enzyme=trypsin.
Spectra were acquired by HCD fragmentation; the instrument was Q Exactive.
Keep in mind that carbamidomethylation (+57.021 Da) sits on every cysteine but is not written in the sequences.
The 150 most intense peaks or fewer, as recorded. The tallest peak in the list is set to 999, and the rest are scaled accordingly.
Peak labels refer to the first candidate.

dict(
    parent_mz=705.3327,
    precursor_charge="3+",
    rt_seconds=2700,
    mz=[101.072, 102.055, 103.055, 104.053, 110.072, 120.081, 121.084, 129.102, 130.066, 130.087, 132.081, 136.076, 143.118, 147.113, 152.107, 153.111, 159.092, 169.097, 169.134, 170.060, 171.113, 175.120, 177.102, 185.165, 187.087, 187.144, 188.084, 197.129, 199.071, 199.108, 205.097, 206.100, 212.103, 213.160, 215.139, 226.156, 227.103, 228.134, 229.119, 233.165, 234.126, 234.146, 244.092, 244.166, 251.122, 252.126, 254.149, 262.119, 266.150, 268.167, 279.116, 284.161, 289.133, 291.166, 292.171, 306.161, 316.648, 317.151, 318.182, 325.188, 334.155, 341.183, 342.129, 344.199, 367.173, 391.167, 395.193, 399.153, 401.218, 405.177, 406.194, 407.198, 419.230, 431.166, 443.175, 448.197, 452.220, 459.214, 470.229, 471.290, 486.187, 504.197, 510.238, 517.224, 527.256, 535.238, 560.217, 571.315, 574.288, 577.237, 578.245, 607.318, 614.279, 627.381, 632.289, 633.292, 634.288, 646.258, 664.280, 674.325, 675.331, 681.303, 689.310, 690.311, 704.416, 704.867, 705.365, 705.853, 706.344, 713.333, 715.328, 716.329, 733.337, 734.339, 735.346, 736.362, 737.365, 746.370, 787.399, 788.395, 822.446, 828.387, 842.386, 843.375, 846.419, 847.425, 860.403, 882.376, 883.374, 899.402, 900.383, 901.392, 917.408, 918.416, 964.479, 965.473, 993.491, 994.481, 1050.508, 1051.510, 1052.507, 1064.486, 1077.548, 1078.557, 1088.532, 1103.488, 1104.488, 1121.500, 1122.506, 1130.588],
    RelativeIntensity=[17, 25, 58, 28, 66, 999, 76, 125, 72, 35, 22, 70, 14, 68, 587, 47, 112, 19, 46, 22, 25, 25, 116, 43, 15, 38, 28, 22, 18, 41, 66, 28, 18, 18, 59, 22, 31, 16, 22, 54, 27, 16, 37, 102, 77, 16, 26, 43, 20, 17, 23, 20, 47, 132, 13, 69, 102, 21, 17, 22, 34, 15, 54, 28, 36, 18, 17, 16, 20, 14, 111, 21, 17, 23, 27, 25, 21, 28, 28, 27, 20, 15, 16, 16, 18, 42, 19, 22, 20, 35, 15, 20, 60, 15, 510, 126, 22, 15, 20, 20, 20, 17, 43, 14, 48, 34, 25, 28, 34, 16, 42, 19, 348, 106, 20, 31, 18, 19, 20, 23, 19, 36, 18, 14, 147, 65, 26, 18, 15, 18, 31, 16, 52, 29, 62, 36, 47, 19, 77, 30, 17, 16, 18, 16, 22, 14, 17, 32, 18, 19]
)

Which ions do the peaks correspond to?
y1 +K = 147.11, y2 +S = 234.15, y3 +G = 291.17, y4 +D = 406.19, y5 +E = 535.24, y6 +P = 632.29, y6++ = 316.65, y7 +T = 733.34, y7++ = 367.17, y8 +I = 846.42, y9 +F = 993.49, y10 +G = 1050.51, b2 +WF = 334.16, b3 +N = 448.20, b4 +E = 577.24, b5 +S = 664.28, b6 +K[Crotonyl] = 860.40, b7 +G = 917.41, b7++ = 459.21, b8 +F = 1064.49, b9 +G = 1121.50, y1-H2O = 129.10, y1-NH3 = 130.09, y5-H2O = 517.22, y6-H2O = 614.28, y7-H2O = 715.33, b3-NH3 = 431.17, b4-NH3 = 560.22, b5-H2O = 646.26, b6-H2O = 842.39, b6-NH3 = 843.38, b7-H2O = 899.40, b7-NH3 = 900.38, b9-H2O = 1103.49, b9-NH3 = 1104.49, a2 = 306.16, int TP-CO = 171.11, int GF-CO = 177.10, int IT-CO = 187.14, int IT-H2O = 197.13, int TP = 199.11, int GF = 205.10, int IT = 215.14, int K[Crotonyl]G-CO = 226.16, int PE = 227.10, int FN-CO = 234.13, int NE = 244.09, int K[Crotonyl]G = 254.15, int FN = 262.12, int SK[Crotonyl]-H2O = 266.15, int SK[Crotonyl] = 284.16, int GFI = 318.18, int SK[Crotonyl]G = 341.18, int PED = 342.13, int PEDG = 399.15, int K[Crotonyl]GF = 401.22, int GFIT = 419.23, int TPED = 443.18, immonium E = 102.06, immonium F = 120.08, immonium W = 159.09, immonium F M+1 = 121.08, y3 M+1 = 292.17, y6++ M+1 = 317.15, y4 M+1 = 407.20, b4 M+1 = 578.25, y6 M+1 = 633.29, y7-H2O M+1 = 716.33, y7 M+1 = 734.34, y7 M+2 = 735.35, y8 M+1 = 847.43, b7-NH3 M+1 = 901.39, b7 M+1 = 918.42, y10 M+1 = 1051.51, y10 M+2 = 1052.51, b9 M+1 = 1122.51

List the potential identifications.
WFNESK[Crotonyl]GFGFITPEDGSK
P(correct): 99%

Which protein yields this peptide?
Cold shock-like protein CspE (cspE, P0A974), residues 10 to 27.